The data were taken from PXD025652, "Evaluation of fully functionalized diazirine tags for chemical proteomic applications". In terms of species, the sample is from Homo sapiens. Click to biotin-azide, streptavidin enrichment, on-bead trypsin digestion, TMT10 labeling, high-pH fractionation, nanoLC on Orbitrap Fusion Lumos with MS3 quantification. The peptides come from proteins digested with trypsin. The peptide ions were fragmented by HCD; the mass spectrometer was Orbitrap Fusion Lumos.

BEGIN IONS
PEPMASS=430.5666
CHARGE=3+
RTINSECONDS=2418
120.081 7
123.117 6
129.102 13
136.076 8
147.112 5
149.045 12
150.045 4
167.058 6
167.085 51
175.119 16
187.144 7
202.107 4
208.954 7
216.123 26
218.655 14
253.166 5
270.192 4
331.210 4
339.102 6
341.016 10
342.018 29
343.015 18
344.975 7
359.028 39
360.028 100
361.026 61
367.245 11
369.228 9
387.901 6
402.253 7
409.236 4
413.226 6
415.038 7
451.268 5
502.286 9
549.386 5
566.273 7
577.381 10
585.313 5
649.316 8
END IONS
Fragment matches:
175.119	y1
253.166	b2-17
270.192	b2
367.245	b3
409.236	precursor-64(3+)
549.386	a5
577.381	b5
649.316	y5-64
Suggested sequence: LRPPIM(+15.99)IM(+15.99)MR (0.45); alternatively LRPPIM(+15.99)IMM(+15.99)R (0.40)
The site of the modification is ambiguous.
From protein: Lanosterol 14-alpha demethylase (CYP51A1, Q16850)
Observed mass: 1288.678 Da